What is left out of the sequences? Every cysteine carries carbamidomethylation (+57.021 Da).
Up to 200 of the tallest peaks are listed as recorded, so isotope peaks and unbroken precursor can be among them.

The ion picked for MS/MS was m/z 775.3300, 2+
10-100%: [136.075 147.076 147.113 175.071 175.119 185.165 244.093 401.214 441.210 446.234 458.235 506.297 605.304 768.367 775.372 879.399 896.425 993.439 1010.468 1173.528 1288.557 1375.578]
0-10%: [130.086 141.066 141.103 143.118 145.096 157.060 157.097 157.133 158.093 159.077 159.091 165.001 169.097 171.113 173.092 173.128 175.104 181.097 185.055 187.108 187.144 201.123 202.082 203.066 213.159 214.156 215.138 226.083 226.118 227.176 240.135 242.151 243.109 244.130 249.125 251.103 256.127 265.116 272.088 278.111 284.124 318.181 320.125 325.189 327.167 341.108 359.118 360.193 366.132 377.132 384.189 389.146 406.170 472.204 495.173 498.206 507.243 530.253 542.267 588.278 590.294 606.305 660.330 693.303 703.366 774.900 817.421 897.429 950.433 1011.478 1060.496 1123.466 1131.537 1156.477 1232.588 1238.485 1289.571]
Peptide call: SSSDYNQYFGPER (almost certain, 99%)
Modifications: none; Formula: C67H92N18O25; Monoisotopic mass: 1548.6481 Da; Error: -1.7 ppm; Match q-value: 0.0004; Precursor neutral mass: 1548.645 Da; Residues the ladder does not order: P11-E12
Marked peaks: 175.119 y_1, 401.214 y_3, 458.235 y_4, 605.304 y_5, 768.367 y_6, 896.425 y_7, 1010.468 y_8, 1173.528 y_9, 1288.557 y_10, 1375.578 y_11, 175.071 b_2, 377.132 b_4, 158.093 y_1-NH3, 384.189 y_3-NH3, 441.210 y_4-NH3, 588.278 y_5-NH3, 879.399 y_7-NH3, 993.439 y_8-NH3, 157.060 b_2-H2O, 244.093 b_3-H2O, 359.118 b_4-H2O, 147.076 a_2, 185.055 int. SD-H2O, 203.066 int. SD, 243.109 int. NQ, 278.111 int. YN, 284.124 int. GPE, 406.170 int. YNQ, 136.075 imm. Y, 606.305 y_5 13C, 897.429 y_7 13C, 1011.478 y_8 13C, 1289.571 y_10 13C

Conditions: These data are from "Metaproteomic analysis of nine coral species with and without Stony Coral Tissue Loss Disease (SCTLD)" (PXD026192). Proteins were subjected to digestion with trypsin. Measurements were performed with Orbitrap Fusion Lumos as the instrument.